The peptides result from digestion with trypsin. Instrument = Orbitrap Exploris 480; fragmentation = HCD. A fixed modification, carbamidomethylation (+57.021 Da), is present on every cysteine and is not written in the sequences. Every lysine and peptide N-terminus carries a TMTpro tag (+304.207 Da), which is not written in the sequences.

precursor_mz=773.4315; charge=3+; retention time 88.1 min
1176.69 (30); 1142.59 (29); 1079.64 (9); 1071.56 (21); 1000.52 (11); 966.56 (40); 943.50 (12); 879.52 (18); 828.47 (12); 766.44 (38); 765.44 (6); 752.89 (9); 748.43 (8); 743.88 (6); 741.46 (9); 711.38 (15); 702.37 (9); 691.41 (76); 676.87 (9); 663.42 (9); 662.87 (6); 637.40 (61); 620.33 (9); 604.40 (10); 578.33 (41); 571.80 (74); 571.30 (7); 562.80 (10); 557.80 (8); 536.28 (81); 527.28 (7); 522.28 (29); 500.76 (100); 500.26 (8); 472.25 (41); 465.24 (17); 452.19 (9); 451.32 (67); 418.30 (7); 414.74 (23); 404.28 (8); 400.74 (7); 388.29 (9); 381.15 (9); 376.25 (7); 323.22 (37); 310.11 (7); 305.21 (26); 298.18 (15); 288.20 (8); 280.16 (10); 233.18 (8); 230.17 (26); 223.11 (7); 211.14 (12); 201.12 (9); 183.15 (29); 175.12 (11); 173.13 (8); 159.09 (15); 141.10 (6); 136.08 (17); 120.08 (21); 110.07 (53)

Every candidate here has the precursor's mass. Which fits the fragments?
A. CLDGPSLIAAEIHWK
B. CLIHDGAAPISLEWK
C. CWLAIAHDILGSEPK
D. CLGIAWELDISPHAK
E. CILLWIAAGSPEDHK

B, CLIHDGAAPISLEWK. Matched ions (b and y): 4 for A, 22 for B, 2 for C, 4 for D and 4 for E.

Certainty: secure, 99%
Identified fragments:
451.32 → y1
637.40 → y2
766.44 → y3
879.52 → y4
966.56 → y5
1079.64 → y6
1176.69 → y7
465.24 → b1
578.33 → b2
691.41 → b3
828.47 → b4
414.74 → b4(2+)
943.50 → b5
472.25 → b5(2+)
1000.52 → b6
500.76 → b6(2+)
1071.56 → b7
536.28 → b7(2+)
1142.59 → b8
571.80 → b8(2+)
620.33 → b9(2+)
676.87 → b10(2+)
748.43 → y3-H2O
527.28 → b7-H2O(2+)
562.80 → b8-H2O(2+)
711.38 → b11-H2O(2+)
663.42 → a3
173.13 → int(IS-CO)
183.15 → int(PI-CO)
201.12 → int(IS)
211.14 → int(PI)
280.16 → int(PIS-H2O)
298.18 → int(PIS)
310.11 → int(HDG)
381.15 → int(HDGA)
110.07 → imm. H
159.09 → imm. W
305.21 → tag ion